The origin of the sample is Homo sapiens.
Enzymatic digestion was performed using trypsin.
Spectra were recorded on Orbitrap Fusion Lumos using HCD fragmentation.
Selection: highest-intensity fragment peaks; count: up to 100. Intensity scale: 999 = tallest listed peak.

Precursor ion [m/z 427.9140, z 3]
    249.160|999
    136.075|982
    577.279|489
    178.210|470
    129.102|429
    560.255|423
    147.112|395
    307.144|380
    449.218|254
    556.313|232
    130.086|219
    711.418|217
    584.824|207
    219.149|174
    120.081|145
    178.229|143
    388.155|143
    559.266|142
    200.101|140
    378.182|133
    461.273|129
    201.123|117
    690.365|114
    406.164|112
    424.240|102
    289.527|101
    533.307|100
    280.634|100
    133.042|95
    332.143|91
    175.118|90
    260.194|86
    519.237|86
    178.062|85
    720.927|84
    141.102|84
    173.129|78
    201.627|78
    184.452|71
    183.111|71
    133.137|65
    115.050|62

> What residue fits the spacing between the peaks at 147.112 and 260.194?
Difference 113.082, in line with leucine or isoleucine (L/I) (residue mass 113.084).

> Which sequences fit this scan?
1) ISQK(+114.04)HINSIK [secure]

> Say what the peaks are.
y1-18 129.102, y1-17 130.086, y1 147.112, a2 173.129, b2-18 183.111, b2 201.123, y2 260.194, y4 461.273, y9^2 584.824, b5-18 690.365, y6 711.418

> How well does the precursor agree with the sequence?
The calculated m/z is 427.9140, so the error is +0.1 ppm.